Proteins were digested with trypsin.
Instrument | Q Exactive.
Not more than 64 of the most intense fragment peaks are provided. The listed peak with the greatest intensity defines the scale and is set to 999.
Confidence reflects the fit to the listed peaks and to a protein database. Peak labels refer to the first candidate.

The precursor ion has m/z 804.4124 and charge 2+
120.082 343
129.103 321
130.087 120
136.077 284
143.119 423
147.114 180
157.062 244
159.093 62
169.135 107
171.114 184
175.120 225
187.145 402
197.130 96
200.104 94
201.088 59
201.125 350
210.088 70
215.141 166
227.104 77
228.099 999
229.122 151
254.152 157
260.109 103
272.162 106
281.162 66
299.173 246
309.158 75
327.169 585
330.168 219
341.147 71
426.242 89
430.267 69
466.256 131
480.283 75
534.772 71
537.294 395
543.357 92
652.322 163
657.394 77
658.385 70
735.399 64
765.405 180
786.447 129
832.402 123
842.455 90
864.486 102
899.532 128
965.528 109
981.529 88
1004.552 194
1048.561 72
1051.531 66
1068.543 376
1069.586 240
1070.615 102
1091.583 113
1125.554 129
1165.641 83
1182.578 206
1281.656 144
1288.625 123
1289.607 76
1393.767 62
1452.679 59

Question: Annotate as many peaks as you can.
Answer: y1 147.114; y4 480.283; y7 842.455; y9 1068.543; y9 2+ 534.772; y10 1182.578; y11 1281.656; b1 157.062; b2 228.099; b3 327.169; b4 426.242; y1-H2O 129.103; y1-NH3 130.087; b2-H2O 210.088; b3-H2O 309.158; a2 200.104; a3 299.173; NPE internal 341.147; immonium F 120.082

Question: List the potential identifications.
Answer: (+27.99)-QAVVNPENTFFSVK, 0.90

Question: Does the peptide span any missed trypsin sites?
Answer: None were missed.

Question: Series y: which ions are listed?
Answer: y1, y4, y7, y9, y10 and y11.

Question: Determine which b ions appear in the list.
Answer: b1, b2, b3 and b4.